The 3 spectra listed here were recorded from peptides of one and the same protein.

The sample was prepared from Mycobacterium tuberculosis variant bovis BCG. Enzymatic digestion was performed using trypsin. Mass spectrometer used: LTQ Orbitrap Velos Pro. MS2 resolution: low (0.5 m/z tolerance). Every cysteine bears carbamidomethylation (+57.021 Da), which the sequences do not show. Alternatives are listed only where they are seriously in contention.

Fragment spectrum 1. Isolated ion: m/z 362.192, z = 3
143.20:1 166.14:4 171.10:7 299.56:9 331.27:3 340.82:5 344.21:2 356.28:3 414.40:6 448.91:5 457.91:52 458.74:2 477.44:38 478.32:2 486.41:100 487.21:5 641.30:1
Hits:
#1 LGSFFSDRR | near certain
Fragment ions: 486.41 is y8^2+, 457.91 is y7^2+, 477.44 is y8-H2O^2+, 299.56 is y7-H2O^3+, 171.10 is b2, 414.40 is y6^2+, 448.91 is y7-H2O^2+, 340.82 is y5^2+, 166.14 is y2^2+, 331.27 is y2, 356.28 is precursor-H2O^3+, 143.20 is a2

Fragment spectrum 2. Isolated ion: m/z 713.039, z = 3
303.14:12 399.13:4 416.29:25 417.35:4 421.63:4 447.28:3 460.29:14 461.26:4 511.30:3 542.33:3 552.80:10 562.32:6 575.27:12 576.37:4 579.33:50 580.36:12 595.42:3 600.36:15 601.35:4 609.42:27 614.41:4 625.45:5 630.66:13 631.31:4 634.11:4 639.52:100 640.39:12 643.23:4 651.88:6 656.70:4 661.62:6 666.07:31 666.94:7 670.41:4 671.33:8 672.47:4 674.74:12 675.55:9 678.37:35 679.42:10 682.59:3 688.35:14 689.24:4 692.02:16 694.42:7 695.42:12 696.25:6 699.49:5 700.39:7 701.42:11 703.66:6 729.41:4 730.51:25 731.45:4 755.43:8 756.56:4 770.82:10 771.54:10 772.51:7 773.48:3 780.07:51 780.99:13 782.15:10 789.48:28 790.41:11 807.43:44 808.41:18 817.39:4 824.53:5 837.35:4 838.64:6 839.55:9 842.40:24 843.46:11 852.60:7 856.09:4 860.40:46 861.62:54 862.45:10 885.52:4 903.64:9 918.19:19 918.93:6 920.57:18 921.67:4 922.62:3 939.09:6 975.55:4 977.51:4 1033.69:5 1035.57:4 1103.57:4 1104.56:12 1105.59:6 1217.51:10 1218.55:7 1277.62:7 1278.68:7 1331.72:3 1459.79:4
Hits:
#1 M[Oxidation]LADGALTAPM[Oxidation]LLEVYLQR | near certain
Fragment ions: 639.52 is y10^2+, 861.62 is b16^2+, 780.07 is b15^2+, 579.33 is y4, 860.40 is b9, 807.43 is y6, 678.37 is y5, 666.07 is b13^2+, 789.48 is b8 or y6-H2O, 609.42 is b12^2+, 730.51 is b14^2+, 416.29 is y3, 842.40 is b9-H2O, 918.19 is b17^2+, 920.57 is y7, 808.41 is y6 M+1, 600.36 is b12-H2O^2+, 688.35 is b7, 580.36 is y4 M+1, 1104.56 is b11, 674.74 is y11^2+, 575.27 is b6, 303.14 is y2, 843.46 is b9-H2O M+1, 1217.51 is b12, 679.42 is y5 M+1, 552.80 is b11^2+, 770.82 is b15-H2O^2+, 903.64 is y16^2+, 1277.62 is y10, 1218.55 is b12 M+1, 1278.68 is y10 M+1, 562.32 is y4-NH3, 1105.59 is b11 M+1, 939.09 is y17^2+, 1033.69 is y8, 921.67 is y7 M+1, 417.35 is y3 M+1, 1459.79 is b14, 670.41 is b7-H2O, 576.37 is b6 M+1, 817.39 is y14^2+, 689.24 is b7 M+1, 447.28 is b4, 1331.72 is y11-NH3

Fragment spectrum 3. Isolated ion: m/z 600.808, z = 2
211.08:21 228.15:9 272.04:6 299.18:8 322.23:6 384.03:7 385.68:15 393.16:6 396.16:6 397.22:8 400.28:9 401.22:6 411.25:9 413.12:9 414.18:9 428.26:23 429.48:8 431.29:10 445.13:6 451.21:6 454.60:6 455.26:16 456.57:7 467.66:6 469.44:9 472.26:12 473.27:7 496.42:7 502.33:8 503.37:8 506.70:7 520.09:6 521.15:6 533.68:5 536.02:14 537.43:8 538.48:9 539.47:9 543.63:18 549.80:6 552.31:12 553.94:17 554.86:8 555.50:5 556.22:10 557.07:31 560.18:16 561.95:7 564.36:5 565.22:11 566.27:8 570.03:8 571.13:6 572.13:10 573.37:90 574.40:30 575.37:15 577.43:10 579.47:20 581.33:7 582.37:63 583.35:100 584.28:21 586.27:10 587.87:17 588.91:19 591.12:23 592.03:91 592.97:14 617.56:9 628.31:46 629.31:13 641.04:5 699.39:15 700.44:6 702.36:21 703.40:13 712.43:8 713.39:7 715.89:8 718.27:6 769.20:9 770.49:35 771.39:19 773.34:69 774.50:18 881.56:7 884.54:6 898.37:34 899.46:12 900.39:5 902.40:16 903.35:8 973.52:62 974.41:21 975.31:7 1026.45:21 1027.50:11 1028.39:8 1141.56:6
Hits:
#1 ARAEAEAAQQR | near certain
Fragment ions: 592.03 is precursor-H2O^2+, 573.37 is y5, 773.34 is y7, 973.52 is y9, 628.31 is b6, 770.49 is b8, 898.37 is b9, 574.40 is y5 M+1, 428.26 is b4, 1026.45 is b10, 974.41 is y9 M+1, 702.36 is y6, 211.08 is b2-NH3, 771.39 is b8 M+1, 774.50 is y7 M+1, 902.40 is y8, 699.39 is b7, 629.31 is b6 M+1, 899.46 is b9 M+1, 1027.50 is b10 M+1, 431.29 is y3, 400.28 is a4, 411.25 is b4-NH3, 228.15 is b2, 502.33 is y4, 299.18 is b3, 903.35 is y8 M+1, 881.56 is b9-NH3, 884.54 is y8-H2O, 700.44 is b7 M+1

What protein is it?
Putative amidase AmiB2 (amiB2, P9WQ97).

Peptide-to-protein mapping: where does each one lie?
MLADGALTAPMLLEVYLQR (17-35), ARAEAEAAQQR (54-64), LGSFFSDRR (336-344).

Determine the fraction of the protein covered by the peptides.
39 out of 462 residues (8%).